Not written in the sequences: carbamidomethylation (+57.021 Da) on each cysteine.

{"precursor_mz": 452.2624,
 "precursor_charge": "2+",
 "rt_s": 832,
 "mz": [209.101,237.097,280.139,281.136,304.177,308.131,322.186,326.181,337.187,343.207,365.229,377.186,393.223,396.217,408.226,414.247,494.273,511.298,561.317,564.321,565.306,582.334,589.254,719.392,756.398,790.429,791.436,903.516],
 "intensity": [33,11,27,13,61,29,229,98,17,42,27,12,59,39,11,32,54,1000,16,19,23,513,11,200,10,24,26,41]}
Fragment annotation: 343.207 = y3 +PAR, 414.247 = y4 +A, 511.298 = y5 +P, 582.334 = y6 +A, 719.392 = y7 +H, 790.429 = y8 +A, 322.186 = b3 +LAH, 393.223 = b4 +A, 561.317 = b6 +PA, 326.181 = y3-NH3, 494.273 = y5-NH3, 565.306 = y6-NH3, 304.177 = b3-H2O, 365.229 = a4, 903.516 = precursor, 209.101 = int AH, 280.139 = int AHA, 337.187 = int APAP
Best hit: LAHAPAPAR
ID confidence: firm
Could also be: none found
Mods: none
Theoretical neutral mass: 902.5086 Da
Mass error: +1.8 ppm
Backbone bonds with an ion: 6 of 8
From protein: Pyruvate kinase (CCNA_02130, A0A0H3C915)
Location: 466-474
Protein's organism: Caulobacter vibrioides
Order not shown by the fragments: P7-R9

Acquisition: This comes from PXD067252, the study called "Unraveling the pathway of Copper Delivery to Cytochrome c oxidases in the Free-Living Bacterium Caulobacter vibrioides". The sample was taken from Caulobacter vibrioides NA1000. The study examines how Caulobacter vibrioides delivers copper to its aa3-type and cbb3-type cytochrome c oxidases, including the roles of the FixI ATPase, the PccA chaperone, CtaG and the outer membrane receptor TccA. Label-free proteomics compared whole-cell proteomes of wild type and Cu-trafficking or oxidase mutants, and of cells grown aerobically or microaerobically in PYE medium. Sample conditions: strain: NA1000; material: whole cells. Peptides were generated by digestion with trypsin. Measured on timsTOF Pro.